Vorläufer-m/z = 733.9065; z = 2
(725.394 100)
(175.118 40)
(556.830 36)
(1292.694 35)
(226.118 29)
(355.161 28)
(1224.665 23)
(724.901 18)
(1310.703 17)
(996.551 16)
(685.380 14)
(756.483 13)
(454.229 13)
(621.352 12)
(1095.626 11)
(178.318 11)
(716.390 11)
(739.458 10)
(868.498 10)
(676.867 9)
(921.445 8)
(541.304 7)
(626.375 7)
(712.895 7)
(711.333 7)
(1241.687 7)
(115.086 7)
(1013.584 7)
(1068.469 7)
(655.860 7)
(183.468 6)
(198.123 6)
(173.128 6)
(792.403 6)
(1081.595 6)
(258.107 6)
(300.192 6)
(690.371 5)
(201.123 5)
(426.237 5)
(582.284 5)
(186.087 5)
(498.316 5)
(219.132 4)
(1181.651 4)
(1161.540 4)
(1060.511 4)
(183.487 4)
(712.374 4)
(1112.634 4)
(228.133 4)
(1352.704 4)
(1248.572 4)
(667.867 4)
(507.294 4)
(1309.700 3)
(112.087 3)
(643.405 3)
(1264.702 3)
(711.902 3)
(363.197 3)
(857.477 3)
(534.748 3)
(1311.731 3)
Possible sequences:
* PQEVQELQALRR [99%]
Modifications: none; Chemical formula: C62H107N21O20; Calculated mass: 1465.8001 Da; Neutral mass: 1465.798 Da; Peptide ends: one end was not made by the enzyme
What each peak is: 112.09 -> imm(R-NH3), 175.12 -> y1+, 198.12 -> a2+, 226.12 -> b2+, 228.13 -> int VQ, 258.11 -> int QE, 355.16 -> b3+, 426.24 -> a4+, 454.23 -> b4+, 498.32 -> y4-NH3+, 507.29 -> y8++, 556.83 -> y9++, 582.28 -> b5+, 621.35 -> y10++, 626.38 -> y5-NH3+, 643.41 -> y5+, 676.87 -> y11-NH3++, 685.38 -> y11++, 711.33 -> b6+, 724.90 -> parent-H2O++, 725.39 -> parent-NH3++, 739.46 -> y6-NH3+, 756.48 -> y6+, 868.50 -> y7-NH3+, 996.55 -> y8-NH3+, 1013.58 -> y8+, 1095.63 -> y9-NH3+, 1224.67 -> y10-NH3+, 1241.69 -> y10+, 1264.70 -> a11+, 1292.69 -> b11+

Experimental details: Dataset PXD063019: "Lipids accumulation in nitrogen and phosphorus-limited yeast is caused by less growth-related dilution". Species listed for the study: Yarrowia lipolytica and Rhodotorula toruloides. Sample details: strain: IFO0880; material: cells; method: label-free data-dependent acquisition, Orbitrap Fusion Lumos. Digest: trypsin. Fragmentation by HCD.